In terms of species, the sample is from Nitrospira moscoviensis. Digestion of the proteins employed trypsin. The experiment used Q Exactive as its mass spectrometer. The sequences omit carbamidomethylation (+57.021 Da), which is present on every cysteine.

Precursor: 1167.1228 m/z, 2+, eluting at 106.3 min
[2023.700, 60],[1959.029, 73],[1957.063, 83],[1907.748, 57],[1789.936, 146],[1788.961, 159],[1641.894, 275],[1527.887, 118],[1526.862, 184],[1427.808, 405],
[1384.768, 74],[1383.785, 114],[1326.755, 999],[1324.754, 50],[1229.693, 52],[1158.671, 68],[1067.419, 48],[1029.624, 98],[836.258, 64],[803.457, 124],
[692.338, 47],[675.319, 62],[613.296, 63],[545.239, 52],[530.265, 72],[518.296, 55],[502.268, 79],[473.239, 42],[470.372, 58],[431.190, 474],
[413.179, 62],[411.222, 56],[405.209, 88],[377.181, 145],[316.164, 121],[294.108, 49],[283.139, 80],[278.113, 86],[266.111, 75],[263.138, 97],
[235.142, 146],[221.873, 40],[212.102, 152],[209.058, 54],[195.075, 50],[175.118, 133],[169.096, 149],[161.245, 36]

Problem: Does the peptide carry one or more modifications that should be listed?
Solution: No modification to report.

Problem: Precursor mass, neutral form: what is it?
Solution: First m/z − 1.00728, then × 2: 2332.231 Da.

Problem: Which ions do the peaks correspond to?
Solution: 169.096 int PA | 175.118 y1 | 212.102 int NP | 235.142 a2 | 263.138 b2 | 278.113 int YN | 283.139 int NPA | 316.164 int PAF | 377.181 b3 | 405.209 y3 | 411.222 int PAEL | 431.190 int PAFD | 518.296 y4 | 675.319 b6-NH3 | 692.338 b6 | 803.457 y7 | 1029.624 y9 | 1158.671 y10 | 1229.693 y11 | 1326.755 y12 | 1427.808 y13 | 1526.862 y14 | 1641.894 y15 | 1788.961 y16 | 1957.063 y18

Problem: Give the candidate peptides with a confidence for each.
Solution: VYNPAFDVTPAELITAIITER
Conf.: 99%

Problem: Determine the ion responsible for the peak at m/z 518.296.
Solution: The ion y4 gives the peak at m/z 518.296; it corresponds to the last 4 residues (ITER), charge 1+.

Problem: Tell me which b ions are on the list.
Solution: b2, b3 and b6.

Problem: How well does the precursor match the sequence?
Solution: m/z (calc) = 1167.1230; error = -0.2 ppm.